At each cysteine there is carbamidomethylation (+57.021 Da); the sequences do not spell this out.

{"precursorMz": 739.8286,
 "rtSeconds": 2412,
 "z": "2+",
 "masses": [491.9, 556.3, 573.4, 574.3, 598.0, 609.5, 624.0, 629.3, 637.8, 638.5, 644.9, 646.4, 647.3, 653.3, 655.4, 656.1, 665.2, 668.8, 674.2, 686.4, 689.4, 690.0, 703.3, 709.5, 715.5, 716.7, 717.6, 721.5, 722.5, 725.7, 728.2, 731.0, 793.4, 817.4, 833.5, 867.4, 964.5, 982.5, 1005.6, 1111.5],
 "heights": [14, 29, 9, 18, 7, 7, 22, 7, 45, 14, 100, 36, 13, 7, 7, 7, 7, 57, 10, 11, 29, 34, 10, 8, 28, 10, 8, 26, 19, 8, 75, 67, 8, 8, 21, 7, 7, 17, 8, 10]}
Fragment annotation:
- 653.3: b5
- 867.4: b7
- 1111.5: b9
- 556.3: b9++
- 637.8: b10++
- 491.9: y7++ or b8++
- 982.5: y7 or b8
- 731.0: p-H2O++
Candidate sequences:
  CQAHRTLDEYW (prob. 99%)
Modified residues: only the fixed ones
Formula: C64H91N19O20S
Calculated monoisotopic mass: 1477.6408 Da
Intensity explained: 23%
Observed mass: 1477.643 Da
Cleavage: one end was not made by the enzyme
Stretches of unproven order: C1-R5, T6-L7, D8-E9

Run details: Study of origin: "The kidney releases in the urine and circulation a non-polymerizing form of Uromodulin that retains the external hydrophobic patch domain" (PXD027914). The sample was sourced from Homo sapiens. The sample: method: Orbitrap Fusion Lumos, chymotrypsin digest, CID. Enzymatic digestion was performed using chymotrypsin. Fragmentation was done with CID. Fragment m/z values are accurate only to about 0.5.